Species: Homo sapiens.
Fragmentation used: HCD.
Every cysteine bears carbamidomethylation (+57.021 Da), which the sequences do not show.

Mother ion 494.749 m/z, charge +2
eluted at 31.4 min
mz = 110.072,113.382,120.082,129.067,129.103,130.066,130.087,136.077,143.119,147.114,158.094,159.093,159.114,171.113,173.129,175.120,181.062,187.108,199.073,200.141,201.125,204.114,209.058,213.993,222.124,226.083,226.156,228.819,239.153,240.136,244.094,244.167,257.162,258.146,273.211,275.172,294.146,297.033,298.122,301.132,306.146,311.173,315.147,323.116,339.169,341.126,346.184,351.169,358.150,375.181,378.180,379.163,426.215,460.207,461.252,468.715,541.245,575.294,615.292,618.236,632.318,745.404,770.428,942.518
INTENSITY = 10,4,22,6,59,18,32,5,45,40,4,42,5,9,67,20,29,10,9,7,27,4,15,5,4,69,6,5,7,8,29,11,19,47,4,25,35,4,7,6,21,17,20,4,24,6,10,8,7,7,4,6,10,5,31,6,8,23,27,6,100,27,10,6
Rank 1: ENLGNWQK (99%)
Modified residues: none | Calculated monoisotopic mass: 987.4774 Da | Explained intensity: 58% | Bonds covered: 6 of 7 | Source protein: Ras-related protein Rab-9B (RAB9B, Q9NP90) | Species: Homo sapiens | Precursor neutral mass: 987.483 Da | Order not fixed by the main ion series: E1-N2
Peak labels: 129.10: y(1)-H2O; 130.09: y(1)-NH3; 143.12: int(LG-CO); 147.11: y(1); 159.09: Imm-W; 171.11: int(LG); 226.08: b(2)-H2O; 244.09: b(2); 257.16: y(2)-H2O; 258.15: y(2)-NH3; 275.17: y(2); 301.13: int(NW); 315.15: int(WQ); 339.17: b(3)-H2O; 358.15: int(GNW); 461.25: y(3); 575.29: y(4); 615.29: y(5)-NH3; 632.32: y(5); 745.40: y(6)